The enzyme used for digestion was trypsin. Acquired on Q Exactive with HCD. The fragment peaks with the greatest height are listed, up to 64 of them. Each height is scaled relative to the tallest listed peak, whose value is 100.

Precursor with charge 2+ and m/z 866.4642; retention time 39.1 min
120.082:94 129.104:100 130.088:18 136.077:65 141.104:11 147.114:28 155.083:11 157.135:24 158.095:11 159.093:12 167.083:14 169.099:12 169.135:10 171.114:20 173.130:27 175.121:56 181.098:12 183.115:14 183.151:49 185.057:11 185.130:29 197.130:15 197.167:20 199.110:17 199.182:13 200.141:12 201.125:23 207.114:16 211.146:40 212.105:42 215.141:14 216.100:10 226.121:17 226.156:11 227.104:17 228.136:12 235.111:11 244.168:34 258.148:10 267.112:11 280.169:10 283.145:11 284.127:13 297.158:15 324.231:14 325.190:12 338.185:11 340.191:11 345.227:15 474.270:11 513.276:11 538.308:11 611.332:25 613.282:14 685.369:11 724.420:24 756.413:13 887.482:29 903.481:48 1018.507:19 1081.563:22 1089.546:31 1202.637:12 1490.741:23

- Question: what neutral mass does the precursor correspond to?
  The expression (m/z − 1.00728) × 2 evaluates to 1730.914 Da.

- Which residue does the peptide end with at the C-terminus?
  R, that is, arginine.

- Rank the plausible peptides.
  KISSNLADFAFSLYR (confidence 99%)

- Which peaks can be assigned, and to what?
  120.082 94 immonium F
129.104 100 ?
130.088 18 ?
136.077 65 immonium Y
141.104 11 ?
147.114 28 ?
155.083 11 ?
157.135 24 ?
158.095 11 y1-17
159.093 12 ?
167.083 14 ?
169.099 12 ?
169.135 10 ?
171.114 20 ?
173.130 27 ?
175.121 56 y1
181.098 12 ?
183.115 14 ?
183.151 49 ?
185.057 11 ?
185.130 29 ?
197.130 15 ?
197.167 20 ?
199.110 17 ?
199.182 13 ?
200.141 12 ?
201.125 23 ?
207.114 16 ?
211.146 40 ?
212.105 42 ?
215.141 14 ?
216.100 10 ?
226.121 17 ?
226.156 11 ?
227.104 17 ?
228.136 12 ?
235.111 11 ?
244.168 34 ?
258.148 10 ?
267.112 11 ?
280.169 10 ?
283.145 11 ?
284.127 13 ?
297.158 15 ?
324.231 14 ?
325.190 12 ?
338.185 11 y2
340.191 11 ?
345.227 15 ?
474.270 11 ?
513.276 11 b5-17
538.308 11 y4
611.332 25 ?
613.282 14 ?
685.369 11 y5
724.420 24 ?
756.413 13 y6
887.482 29 ?
903.481 48 y7
1018.507 19 y8
1081.563 22 ?
1089.546 31 y9
1202.637 12 y10
1490.741 23 y13